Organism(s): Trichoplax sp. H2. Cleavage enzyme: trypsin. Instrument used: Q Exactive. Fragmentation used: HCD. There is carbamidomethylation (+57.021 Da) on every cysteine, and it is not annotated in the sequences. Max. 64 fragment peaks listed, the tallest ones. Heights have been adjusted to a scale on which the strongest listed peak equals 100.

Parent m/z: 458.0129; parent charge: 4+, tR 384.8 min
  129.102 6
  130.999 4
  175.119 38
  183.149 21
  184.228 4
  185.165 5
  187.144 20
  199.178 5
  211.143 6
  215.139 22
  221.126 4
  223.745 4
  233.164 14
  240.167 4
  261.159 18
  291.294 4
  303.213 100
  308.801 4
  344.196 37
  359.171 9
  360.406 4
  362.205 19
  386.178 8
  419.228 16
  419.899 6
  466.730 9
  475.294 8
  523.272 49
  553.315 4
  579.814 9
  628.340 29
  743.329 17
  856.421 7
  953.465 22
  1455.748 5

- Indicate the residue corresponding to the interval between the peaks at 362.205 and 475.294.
  The peaks are 113.089 apart, matching leucine or isoleucine (L/I) with residue mass 113.084.

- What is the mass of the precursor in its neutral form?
  Mass (neutral) 1828.022 Da, computed as (m/z − 1.00728) × 4.

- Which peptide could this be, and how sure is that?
  IFTLVPLLEDNRDKR (confidence 99%)

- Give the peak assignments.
  175.119 y(1), 183.149 int. PL-CO, 187.144 int. TL-CO, 211.143 int. PL, 215.139 int. TL, 233.164 a(2), 261.159 b(2), 303.213 y(2), 344.196 b(3)-H2O, 362.205 b(3), 386.178 int. DNR, 419.228 y(10)+++, 466.730 y(7)++, 475.294 b(4), 523.272 y(8)++, 579.814 y(9)++, 628.340 y(10)++

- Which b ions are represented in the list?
  b2, b3 and b4.

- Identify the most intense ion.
  m/z 303.213 is labelled y(2), which refers to the last 2 residues (KR), charge 1+.

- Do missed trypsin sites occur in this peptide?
  Cleavage did not occur after R12 and K14; the total is 2.

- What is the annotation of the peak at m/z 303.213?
  m/z 303.213, ion y(2), the last 2 residues (KR), charge 1+.